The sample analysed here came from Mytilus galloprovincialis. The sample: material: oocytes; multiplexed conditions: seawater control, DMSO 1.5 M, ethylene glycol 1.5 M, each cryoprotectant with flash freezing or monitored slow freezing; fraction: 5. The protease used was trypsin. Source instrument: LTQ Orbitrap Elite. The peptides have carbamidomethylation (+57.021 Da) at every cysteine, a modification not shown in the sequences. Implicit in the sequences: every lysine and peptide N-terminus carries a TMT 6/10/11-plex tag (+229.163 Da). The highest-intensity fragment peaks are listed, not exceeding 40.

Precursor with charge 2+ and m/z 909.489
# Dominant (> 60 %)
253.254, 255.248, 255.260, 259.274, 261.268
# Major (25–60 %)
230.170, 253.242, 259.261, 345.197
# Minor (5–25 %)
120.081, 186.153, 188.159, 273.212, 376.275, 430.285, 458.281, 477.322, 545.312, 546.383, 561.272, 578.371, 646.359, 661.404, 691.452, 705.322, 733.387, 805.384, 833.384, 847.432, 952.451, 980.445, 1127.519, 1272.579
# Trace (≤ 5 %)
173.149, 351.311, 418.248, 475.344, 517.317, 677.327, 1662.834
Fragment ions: {"230.170": "cleaved tag", "345.197": "b1", "376.275": "y1", "1272.579": "b9", "546.383": "y3", "847.432": "b6", "430.285": "a2", "458.281": "b2", "120.081": "F immonium", "545.312": "b3", "646.359": "b4", "733.387": "b5", "661.404": "y4", "517.317": "a3", "475.344": "y2"}
Putative peptide: DLSTSNFYDAVK
Estimated confidence: 99%
Mods: only the fixed ones | Molecular formula: C76[13C]8H130N16[15N]2O26 | From protein: Uncharacterized protein (MGAL_10B091580, A0A8B6EHL0) | Residues: 94-105 | Organism: Mytilus galloprovincialis